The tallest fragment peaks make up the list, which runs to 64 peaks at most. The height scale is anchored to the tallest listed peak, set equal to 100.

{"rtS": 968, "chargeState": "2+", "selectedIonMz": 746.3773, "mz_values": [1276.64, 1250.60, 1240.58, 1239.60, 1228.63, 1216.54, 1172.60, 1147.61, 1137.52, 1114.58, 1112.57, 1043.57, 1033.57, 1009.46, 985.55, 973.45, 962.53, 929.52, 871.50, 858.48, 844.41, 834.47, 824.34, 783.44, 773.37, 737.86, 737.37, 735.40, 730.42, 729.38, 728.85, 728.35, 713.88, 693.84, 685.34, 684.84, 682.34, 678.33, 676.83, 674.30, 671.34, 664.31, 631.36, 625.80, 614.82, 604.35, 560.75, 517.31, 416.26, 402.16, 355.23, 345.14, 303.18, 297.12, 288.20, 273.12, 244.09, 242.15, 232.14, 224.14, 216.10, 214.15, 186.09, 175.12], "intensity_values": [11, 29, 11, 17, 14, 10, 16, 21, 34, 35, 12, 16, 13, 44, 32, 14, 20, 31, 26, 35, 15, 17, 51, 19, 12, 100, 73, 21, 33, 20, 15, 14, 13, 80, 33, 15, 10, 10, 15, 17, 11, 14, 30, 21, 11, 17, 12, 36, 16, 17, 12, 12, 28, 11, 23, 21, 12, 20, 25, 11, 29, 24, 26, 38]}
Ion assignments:
y1 175.12
y2 288.20
y5 664.31
y6 824.34
y7 1009.46
y8 1137.52
y9 1250.60
y9 2+ 625.80
y10 2+ 682.34
b2 242.15
b3 355.23
y8-NH3 2+ 560.75
b2-H2O 224.14
a2 214.15
precursor-H2O 2+ 737.37
precursor-NH3 2+ 737.86
Shortlist:
* QLLQK[Carbamidomethyl]C[Carbamidomethyl]C[Carbamidomethyl]SELR, high
PTMs: carbamidomethylation on K5, carbamidomethylation on C6 and carbamidomethylation on C7
Calculated mass: 1490.7334 Da
Precursor error: +4.5 ppm
Bond coverage: 8 of 10
Order taken from the database: C7-E9

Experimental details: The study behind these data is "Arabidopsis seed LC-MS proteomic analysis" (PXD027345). Organism: Arabidopsis thaliana. Sample conditions: strain: Columbia-0; material: germinating seeds; genotype: wild type; extract: total protein, chloroform/methanol precipitation, tryptic digest. Digestion: trypsin. The fragmentation method was HCD, and the measurements were made on Q Exactive HF.